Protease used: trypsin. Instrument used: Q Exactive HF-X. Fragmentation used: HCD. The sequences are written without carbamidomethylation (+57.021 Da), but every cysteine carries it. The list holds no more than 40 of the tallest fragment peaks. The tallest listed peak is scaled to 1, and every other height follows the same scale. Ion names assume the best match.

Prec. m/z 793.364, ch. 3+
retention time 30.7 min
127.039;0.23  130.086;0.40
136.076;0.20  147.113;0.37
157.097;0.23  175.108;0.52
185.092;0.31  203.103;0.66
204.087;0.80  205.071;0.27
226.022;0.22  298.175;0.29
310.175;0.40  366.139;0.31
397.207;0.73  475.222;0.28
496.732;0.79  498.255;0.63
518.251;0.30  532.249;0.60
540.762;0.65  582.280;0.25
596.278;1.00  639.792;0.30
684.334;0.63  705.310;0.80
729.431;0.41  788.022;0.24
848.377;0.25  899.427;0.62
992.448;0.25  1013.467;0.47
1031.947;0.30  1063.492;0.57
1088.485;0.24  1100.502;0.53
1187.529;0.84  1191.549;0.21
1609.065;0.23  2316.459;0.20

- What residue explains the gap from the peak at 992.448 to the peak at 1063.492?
  Delta = 71.044; match: alanine (A) (residue mass 71.037).

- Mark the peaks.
  m/z 147.113: y1 +K
m/z 310.175: y2 +Y
m/z 397.207: y3 +S
m/z 498.255: y4 +T
m/z 684.334: y5 +W
m/z 899.427: y7 +SQ
m/z 1013.467: y8 +N
m/z 1100.502: y9 +S
m/z 1187.529: y10 +S
m/z 1031.947: y20++
m/z 1088.485: y21++ +I
m/z 203.103: b2 +TT
m/z 992.448: b11
m/z 496.732: b11++
m/z 1063.492: b12 +A
m/z 532.249: b12++
m/z 1191.549: b13 +Q
m/z 596.278: b13++
m/z 639.792: b14++ +S
m/z 130.086: y1-NH3
m/z 185.092: b2-H2O
m/z 298.175: b3-H2O
m/z 175.108: a2
m/z 136.076: immonium Y

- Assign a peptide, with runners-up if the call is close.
  TTISHSHGGGGAQSSNSQWTSYK, almost certain, 99%

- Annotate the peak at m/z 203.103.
  Peak m/z 203.103 -> b2: the first 2 residues (TT), charge 1+.

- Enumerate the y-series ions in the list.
  y1, y2, y3, y4, y5, y7, y8, y9, y10, y20 and y21.

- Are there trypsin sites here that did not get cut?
  Zero.

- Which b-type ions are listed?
  b2, b11, b12, b13 and b14.